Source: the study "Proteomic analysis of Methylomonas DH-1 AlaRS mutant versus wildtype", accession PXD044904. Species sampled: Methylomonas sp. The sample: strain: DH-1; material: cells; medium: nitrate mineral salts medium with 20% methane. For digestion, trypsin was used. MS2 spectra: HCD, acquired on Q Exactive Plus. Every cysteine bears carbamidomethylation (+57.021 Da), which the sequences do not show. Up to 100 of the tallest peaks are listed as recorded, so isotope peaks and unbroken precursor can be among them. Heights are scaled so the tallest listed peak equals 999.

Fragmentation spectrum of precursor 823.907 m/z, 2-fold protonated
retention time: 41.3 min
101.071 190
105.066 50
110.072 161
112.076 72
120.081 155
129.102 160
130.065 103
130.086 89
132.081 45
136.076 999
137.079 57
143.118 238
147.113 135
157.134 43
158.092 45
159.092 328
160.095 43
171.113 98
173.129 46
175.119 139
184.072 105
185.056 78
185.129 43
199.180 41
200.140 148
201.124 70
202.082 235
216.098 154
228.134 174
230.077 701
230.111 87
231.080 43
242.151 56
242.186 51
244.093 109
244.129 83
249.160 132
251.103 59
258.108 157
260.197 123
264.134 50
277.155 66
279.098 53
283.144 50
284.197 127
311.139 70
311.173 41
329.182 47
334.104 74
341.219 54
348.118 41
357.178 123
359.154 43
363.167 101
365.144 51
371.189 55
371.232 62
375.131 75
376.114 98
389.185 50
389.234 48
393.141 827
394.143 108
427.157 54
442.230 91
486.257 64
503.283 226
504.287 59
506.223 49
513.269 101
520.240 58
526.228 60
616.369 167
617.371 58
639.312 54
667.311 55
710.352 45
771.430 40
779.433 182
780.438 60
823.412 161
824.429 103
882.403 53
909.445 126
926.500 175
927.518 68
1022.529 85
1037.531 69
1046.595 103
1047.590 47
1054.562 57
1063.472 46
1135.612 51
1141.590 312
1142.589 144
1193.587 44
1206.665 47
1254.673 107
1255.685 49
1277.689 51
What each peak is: y1 147.113; y2 260.197; y4 503.283; y5 616.369; y6 779.433; y7 926.500; y8 1054.562; y9 1141.590; y10 1254.673; b2 230.077; b3 393.141; b4 506.223; y1-H2O 129.102; y1-NH3 130.086; y2-H2O 242.186; y3-H2O 371.232; y4-NH3 486.257; y8-NH3 1037.531; b3-H2O 375.131; b3-NH3 376.114; a2 202.082; a3 365.144; LS-CO internal 173.129; LN-CO internal 200.140; LS internal 201.124; SQ internal 216.098; LN internal 228.134; NE internal 244.093; YL-CO internal 249.160; DY-CO internal 251.103; YL internal 277.155; DY internal 279.098; FY-CO internal 283.144; FY internal 311.139; LSQ-H2O internal 311.173; LSQ internal 329.182; LNE internal 357.178; SQF internal 363.167; YLNE internal 520.240; SQFY internal 526.228; imm. Q 101.071; imm. F 120.081; imm. Y 136.076; imm. Y isotope 137.079; b2 isotope 231.080; b3 isotope 394.143; y4 isotope 504.287; y5 isotope 617.371; y6 isotope 780.438; y9 isotope 1142.589; y10 isotope 1255.685
Peptide call: NDYLSQFYLNELK
Posterior probability: 0.99
Elemental formula: C76H111N17O24; Calculated monoisotopic mass: 1645.7988 Da; Bonds covered: 10 of 12; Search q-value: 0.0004; Observed mass: 1645.799 Da